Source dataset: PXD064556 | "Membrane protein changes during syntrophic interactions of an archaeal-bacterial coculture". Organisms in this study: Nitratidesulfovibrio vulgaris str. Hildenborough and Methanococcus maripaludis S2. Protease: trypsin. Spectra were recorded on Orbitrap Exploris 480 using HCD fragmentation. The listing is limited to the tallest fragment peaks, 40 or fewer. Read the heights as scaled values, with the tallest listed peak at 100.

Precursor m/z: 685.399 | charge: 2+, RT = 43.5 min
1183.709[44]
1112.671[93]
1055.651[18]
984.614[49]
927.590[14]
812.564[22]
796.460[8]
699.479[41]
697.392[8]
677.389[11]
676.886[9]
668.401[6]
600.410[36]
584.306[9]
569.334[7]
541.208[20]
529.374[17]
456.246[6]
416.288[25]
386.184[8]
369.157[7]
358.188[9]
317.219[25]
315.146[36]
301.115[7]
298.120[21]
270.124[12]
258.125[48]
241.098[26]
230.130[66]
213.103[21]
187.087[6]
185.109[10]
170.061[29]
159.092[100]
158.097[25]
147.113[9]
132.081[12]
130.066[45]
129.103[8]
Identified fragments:
147.113 → y1
317.219 → y3
416.288 → y4
529.374 → y5
600.410 → y6
699.479 → y7
812.564 → y8
927.590 → y9
984.614 → y10
1055.651 → y11
1112.671 → y12
1183.709 → y13
258.125 → b2
315.146 → b3
386.184 → b4
129.103 → y1-H2O
230.130 → a2
358.188 → a4
676.886 → precursor-NH3++
301.115 → internal-GAGD
159.092 → W immonium
677.389 → precursor-NH3++ 13C
Sequence: WAGAGDIVALVGLK
Match confidence: 99%
Calculated mass: 1368.7765 Da | Intensity explained: 72% | Bond coverage: 12 of 13 | Protein's organism: Nitratidesulfovibrio vulgaris | Neutral mass: 1368.783 Da | Order not shown by the fragments: G12-L13